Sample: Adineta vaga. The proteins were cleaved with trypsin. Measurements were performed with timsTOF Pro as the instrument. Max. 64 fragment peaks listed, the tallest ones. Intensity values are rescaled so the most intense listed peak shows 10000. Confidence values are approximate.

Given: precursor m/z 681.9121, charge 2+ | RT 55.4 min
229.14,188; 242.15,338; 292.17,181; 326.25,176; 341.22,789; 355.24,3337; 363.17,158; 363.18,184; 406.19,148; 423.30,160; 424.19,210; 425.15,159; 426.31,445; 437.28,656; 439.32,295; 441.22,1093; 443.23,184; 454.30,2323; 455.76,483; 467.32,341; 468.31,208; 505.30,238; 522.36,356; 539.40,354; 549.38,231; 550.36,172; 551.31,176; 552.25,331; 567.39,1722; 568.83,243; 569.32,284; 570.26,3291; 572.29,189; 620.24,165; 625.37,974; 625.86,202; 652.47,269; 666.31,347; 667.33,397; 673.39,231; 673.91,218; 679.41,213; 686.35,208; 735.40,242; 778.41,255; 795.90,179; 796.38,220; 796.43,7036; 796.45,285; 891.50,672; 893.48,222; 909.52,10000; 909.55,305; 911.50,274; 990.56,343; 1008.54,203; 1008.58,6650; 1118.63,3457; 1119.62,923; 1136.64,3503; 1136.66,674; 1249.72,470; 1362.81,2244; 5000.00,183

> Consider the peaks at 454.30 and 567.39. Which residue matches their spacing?
The gap is 113.09, which matches leucine or isoleucine (L/I), residue mass 113.08.

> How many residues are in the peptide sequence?
11 residues in total.

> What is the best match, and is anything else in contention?
- LLQVLILEHER, 0.99

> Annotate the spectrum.
internal LQ: 242.15
internal LQV: 341.22
b3: 355.24
y3-17: 424.19
a4: 426.31
b4-17: 437.28
y3: 441.22
b4: 454.30
a5: 539.40
b5-18: 549.38
b5-17: 550.36
y4-18: 552.25
b5: 567.39
y9^2+: 568.83
y4: 570.26
y10^2+: 625.37
y5-17: 666.31
p-17^2+: 673.39
y6-18: 778.41
y6: 796.43
y7-18: 891.50
y7: 909.52
y8: 1008.58
y9-18: 1118.63
y9-17: 1119.62
y9: 1136.64
y10: 1249.72
p: 1362.81

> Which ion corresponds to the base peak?
The peak at m/z 909.52 belongs to y7, i.e. the last 7 residues (LILEHER), charge 1+.

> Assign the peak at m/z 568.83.
The peak at m/z 568.83 is assigned to y9^2+, which represents the last 9 residues (QVLILEHER), charge 2+.

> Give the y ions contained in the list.
y3, y4, y6, y7, y8, y9 and y10.